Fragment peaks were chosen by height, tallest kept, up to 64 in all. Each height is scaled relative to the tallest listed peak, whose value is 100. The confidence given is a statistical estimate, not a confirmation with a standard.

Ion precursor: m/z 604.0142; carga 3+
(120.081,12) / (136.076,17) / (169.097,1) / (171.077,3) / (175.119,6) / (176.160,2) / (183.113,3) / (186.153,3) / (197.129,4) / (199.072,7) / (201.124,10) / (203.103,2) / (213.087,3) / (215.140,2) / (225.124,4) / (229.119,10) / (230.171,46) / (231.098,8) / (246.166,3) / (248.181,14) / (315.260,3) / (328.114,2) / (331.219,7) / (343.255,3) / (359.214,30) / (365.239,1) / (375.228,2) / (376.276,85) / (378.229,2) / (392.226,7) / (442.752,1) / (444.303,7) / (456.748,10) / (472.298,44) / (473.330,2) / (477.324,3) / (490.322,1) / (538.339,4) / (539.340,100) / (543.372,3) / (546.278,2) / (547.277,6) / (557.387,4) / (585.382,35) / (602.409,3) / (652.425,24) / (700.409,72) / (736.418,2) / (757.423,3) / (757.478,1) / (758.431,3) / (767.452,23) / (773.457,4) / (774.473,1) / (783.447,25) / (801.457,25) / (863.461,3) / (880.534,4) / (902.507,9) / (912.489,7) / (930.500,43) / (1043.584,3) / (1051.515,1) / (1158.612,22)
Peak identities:
mz,ion
136.076,immonium Y
201.124,LD-CO internal
203.103,TE-CO internal
213.087,TE-H2O internal
229.119,LD internal
230.171,cleaved tag
231.098,TE internal
331.219,a1
359.214,b1
375.228,y4-H2O 2+
376.276,y1
444.303,a2
472.298,b2
539.340,y2
557.387,a3
585.382,b3
652.425,y3
700.409,b4
767.452,y4
773.457,a5
783.447,b5-H2O
801.457,b5
880.534,y5
902.507,a6
912.489,b6-H2O
930.500,b6
1043.584,b7
1158.612,b8
Proposed sequence: (tmt)-ELLDTELDLYK(tmt)
Match confidence: confident
PTMs: a TMT 6/10/11-plex tag on the N-terminus and a TMT 6/10/11-plex tag on K11
Protein match: RNA-binding protein 26 (RBM26, Q5T8P6)
Organism: Homo sapiens
Neutral mass: 1809.021 Da
Order taken from the database: none

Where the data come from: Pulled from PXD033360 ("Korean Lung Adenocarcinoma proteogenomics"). Species sampled: Homo sapiens. Sample conditions: material: lung tissue; clinical group: never-smoker lung adenocarcinoma without EGFR or ALK alteration; extract: tryptic peptides, high-pH reversed-phase fraction, global proteome; fraction: 8. Proteolytic enzyme: trypsin. Instrument: Q Exactive (fragmentation by HCD).